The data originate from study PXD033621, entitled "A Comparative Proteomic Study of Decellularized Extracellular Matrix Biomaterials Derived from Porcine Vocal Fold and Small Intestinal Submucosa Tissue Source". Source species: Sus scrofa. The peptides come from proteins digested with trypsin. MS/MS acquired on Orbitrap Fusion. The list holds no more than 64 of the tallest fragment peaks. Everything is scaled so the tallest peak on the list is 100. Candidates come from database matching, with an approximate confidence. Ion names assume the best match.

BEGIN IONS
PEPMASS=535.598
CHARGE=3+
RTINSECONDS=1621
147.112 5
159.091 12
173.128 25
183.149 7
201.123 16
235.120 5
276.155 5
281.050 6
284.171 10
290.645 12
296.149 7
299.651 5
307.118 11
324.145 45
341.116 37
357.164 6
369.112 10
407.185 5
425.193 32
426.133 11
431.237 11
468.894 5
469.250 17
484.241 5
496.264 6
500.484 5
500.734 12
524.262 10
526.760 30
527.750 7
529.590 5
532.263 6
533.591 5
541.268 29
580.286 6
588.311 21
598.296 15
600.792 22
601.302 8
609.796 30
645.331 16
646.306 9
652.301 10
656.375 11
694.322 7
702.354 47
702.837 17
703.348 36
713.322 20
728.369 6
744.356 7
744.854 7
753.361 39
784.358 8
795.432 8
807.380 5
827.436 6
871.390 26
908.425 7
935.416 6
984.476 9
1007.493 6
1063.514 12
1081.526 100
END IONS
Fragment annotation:
1081.526	y10
324.145	int WH
753.361	y13^2
425.193	int TWH
609.796	y11^2
541.268	y10^2
871.390	y8
173.128	a2
600.792	y11-18^2
713.322	y6
702.837	y12^2
469.250	y4
201.123	b2
598.296	y5
159.091	W immonium
1063.514	y10-18
290.645	y5-18^2
524.262	b4
284.171	y2
652.301	b12-18^2
984.476	y9
784.358	y7
744.854	y13-18^2+i
694.322	y12-17^2
744.356	y13-18^2
296.149	int WH-28
496.264	a4
580.286	y5-18
357.164	y6^2
1007.493	b9
532.263	y10-18^2
484.241	int PLSAD
235.120	int HP
529.590	p-18^3
147.112	y1
468.894	y12^3
299.651	y5^2
407.185	int TWH-18
Proposed sequence: VTWHPLSADEGQHK (high, 99%)
Modifications: none | Monoisotopic mass: 1603.7743 Da | Matched intensity: 64% | Cleavages seen: 12 of 13 | Precursor neutral mass: 1603.772 Da